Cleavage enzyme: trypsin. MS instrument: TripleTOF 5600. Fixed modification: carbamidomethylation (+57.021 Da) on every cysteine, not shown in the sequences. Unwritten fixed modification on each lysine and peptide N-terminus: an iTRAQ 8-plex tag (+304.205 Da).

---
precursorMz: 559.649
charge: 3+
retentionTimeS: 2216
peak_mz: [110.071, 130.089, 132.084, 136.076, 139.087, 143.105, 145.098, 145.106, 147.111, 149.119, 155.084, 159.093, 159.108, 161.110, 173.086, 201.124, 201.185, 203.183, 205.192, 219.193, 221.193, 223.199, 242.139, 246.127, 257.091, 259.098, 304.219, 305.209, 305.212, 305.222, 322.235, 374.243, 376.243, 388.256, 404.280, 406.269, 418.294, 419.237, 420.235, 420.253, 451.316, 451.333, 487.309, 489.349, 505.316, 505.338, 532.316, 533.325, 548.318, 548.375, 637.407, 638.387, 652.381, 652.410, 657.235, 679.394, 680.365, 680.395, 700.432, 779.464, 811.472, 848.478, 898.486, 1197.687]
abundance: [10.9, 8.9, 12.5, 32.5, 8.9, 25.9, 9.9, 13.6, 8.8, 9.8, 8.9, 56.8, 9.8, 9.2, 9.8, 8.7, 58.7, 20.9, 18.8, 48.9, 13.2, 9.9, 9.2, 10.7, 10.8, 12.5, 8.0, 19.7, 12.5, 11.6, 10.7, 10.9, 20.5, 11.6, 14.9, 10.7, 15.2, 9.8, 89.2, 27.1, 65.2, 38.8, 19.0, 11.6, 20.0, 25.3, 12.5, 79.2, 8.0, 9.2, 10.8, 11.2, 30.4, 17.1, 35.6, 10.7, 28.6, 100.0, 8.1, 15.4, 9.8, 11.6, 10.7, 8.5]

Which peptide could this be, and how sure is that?
DLFVSSSWK
Probability correct: 0.99
Not ruled out: n/a

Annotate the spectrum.
- W immonium, 159.093
- intact tag, 305.212
- b1, 420.235
- y1, 451.316
- a2, 505.338
- b2, 533.325
- y2, 637.407
- b3, 680.395
- b4, 779.464
- y4, 811.472
- b5-H2O, 848.478
- y5, 898.486

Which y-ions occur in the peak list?
y1, y2, y4 and y5.

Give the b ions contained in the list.
b1, b2, b3 and b4.